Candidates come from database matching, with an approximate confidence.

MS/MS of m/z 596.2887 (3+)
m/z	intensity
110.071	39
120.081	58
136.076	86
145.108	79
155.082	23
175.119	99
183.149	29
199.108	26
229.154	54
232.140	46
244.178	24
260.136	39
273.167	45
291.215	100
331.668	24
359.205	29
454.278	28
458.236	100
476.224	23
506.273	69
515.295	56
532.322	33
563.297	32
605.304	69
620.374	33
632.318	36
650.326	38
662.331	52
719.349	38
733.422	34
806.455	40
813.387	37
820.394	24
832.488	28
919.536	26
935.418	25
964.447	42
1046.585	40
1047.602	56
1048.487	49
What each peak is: 458.24 y4; 175.12 y1; 136.08 Y immonium; 145.11 whole tag; 605.30 y5; 120.08 F immonium; 515.30 b3; 662.33 b4; 232.14 y2
Shortlist:
* (itraq4)-LEQM(ox)YGSNVFPEGR | 90%
Modifications: an iTRAQ 4-plex tag on the N-terminus and oxidation on M4
Formula: C75[13C]3H119N20[15N]O25S
Monoisotopic mass: 1785.8478 Da
Bonds covered: 6 of 13
Source protein: Sperm equatorial segment protein 1 (Spesp1, Q9D5A0)
Residues: 308-321
Protein's organism: Mus musculus
Neutral mass: 1785.844 Da
Residues whose order the peaks leave open: L1-Q3, Y5-V9, P11-E12

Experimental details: Source organism: Mus musculus. Sample details: material: sperm; itraq mix: Cmtm4 knockout and wild type. Proteolytic enzyme: trypsin. Acquisition instrument: Q Exactive.